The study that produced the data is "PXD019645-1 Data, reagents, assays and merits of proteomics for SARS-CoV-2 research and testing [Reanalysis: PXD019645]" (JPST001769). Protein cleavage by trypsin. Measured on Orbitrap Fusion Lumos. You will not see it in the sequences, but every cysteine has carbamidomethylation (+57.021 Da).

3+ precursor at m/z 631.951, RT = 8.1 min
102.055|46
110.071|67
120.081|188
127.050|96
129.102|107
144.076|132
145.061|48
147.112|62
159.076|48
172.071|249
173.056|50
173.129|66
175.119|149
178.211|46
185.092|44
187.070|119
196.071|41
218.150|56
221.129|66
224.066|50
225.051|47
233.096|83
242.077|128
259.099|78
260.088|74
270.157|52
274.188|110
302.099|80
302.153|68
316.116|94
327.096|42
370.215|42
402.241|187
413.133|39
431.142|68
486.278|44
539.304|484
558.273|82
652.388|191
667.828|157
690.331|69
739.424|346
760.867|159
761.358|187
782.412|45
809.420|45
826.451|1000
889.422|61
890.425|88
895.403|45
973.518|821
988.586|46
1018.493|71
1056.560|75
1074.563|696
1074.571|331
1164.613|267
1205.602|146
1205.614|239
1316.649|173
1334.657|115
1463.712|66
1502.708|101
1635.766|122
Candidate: NGSDGEEMTFSSLHQVR - confident
Calculated mass: 1892.8323 Da | Backbone bonds with an ion: 15 of 16 | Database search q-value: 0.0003 | Observed mass: 1892.831 Da | Order taken from the database: N1-G2
Annotation:
102.055|46 [imm. E]
110.071|67 [imm. H]
120.081|188 [imm. F]
127.050|96 [internal-GS-H2O]
129.102|107 [?]
144.076|132 [a2]
145.061|48 [internal-GS]
147.112|62 [?]
159.076|48 [internal-GE-CO]
172.071|249 [b2]
173.056|50 [internal-DG]
173.129|66 [?]
175.119|149 [y1]
178.211|46 [?]
185.092|44 [?]
187.070|119 [internal-GE]
196.071|41 [?]
218.150|56 [?]
221.129|66 [?]
224.066|50 [?]
225.051|47 [?]
233.096|83 [internal-MT]
242.077|128 [b3-NH3]
259.099|78 [b3]
260.088|74 [internal-GSD]
270.157|52 [y4^2+]
274.188|110 [y2]
302.099|80 [internal-DGE]
302.153|68 [?]
316.116|94 [internal-GEE]
327.096|42 [?]
370.215|42 [y6^2+]
402.241|187 [y3]
413.133|39 [?]
431.142|68 [internal-DGEE]
486.278|44 [?]
539.304|484 [y4]
558.273|82 [?]
652.388|191 [y5]
667.828|157 [y11^2+]
690.331|69 [?]
739.424|346 [y6]
760.867|159 [y13^2+]
761.358|187 [?]
782.412|45 [?]
809.420|45 [y7-NH3]
826.451|1000 [y7]
889.422|61 [?]
890.425|88 [?]
895.403|45 [?]
973.518|821 [y8]
988.586|46 [?]
1018.493|71 [?]
1056.560|75 [y9-H2O]
1074.563|696 [?]
1074.571|331 [y9]
1164.613|267 [?]
1205.602|146 [?]
1205.614|239 [y10]
1316.649|173 [y11-H2O]
1334.657|115 [y11]
1463.712|66 [y12]
1502.708|101 [y13-H2O]
1635.766|122 [y14]